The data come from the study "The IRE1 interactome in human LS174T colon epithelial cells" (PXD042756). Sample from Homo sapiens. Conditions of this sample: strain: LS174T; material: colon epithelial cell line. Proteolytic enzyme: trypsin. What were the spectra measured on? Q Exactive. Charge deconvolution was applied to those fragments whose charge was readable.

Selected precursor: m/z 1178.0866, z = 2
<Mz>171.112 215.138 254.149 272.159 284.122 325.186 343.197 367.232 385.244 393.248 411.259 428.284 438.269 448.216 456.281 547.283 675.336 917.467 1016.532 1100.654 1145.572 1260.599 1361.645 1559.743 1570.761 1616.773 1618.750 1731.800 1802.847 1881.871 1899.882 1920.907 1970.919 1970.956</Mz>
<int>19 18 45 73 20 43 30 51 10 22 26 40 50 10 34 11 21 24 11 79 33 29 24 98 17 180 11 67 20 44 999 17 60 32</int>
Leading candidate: GLTLAPADGPTTDEVT(fo)LQVSGER
How sure: fairly confident, 85%
Formula: C99H163N27O39; Calculated mass: 2354.1601 Da; Protein match: Serine/threonine-protein kinase/endoribonuclease IRE2 (ERN2, Q76MJ5); Location: 314-336; Organism: Homo sapiens; Measured neutral mass: 2354.159 Da
Fragment ions: 448.216 (y4), 547.283 (y5), 675.336 (y6), 917.467 (y8), 1016.532 (y9), 1145.572 (y10), 1260.599 (y11), 1361.645 (y12), 1559.743 (y14), 1616.773 (y15), 1731.800 (y16), 1802.847 (y17), 1899.882 (y18), 1970.919 (y19), 171.112 (b2), 272.159 (b3), 385.244 (b4), 456.281 (b5), 1881.871 (y18-H2O), 254.149 (b3-H2O), 367.232 (b4-H2O), 438.269 (b5-H2O), 428.284 (a5), 215.138 (int LT), 284.122 (int PAD)